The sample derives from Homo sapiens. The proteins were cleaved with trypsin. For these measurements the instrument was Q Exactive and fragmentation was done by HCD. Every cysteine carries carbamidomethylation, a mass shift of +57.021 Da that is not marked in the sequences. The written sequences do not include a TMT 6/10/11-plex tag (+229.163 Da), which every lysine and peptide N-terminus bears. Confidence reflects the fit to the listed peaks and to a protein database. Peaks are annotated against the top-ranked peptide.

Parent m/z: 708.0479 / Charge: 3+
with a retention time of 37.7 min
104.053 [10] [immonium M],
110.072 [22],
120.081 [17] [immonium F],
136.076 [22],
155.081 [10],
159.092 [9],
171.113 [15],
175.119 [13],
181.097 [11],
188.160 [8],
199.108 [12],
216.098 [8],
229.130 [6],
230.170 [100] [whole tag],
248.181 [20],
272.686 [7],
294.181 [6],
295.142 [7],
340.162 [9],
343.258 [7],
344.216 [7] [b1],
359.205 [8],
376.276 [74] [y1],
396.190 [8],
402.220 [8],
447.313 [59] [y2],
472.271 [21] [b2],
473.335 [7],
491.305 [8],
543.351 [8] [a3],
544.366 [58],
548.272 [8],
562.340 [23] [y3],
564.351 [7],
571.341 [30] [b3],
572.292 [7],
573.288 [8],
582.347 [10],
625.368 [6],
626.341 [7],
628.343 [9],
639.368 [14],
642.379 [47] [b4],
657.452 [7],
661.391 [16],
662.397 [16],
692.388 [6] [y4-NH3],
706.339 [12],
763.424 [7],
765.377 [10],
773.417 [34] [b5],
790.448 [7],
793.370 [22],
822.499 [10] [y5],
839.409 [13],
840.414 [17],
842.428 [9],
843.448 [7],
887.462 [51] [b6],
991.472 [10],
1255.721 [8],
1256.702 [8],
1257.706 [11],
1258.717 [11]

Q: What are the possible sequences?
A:
  NQVAMNPTNTIFDAK: 99%

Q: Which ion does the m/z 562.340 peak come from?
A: The annotation at m/z 562.340 is y3, which stands for the last 3 residues (DAK), charge 1+.

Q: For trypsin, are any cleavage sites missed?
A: No.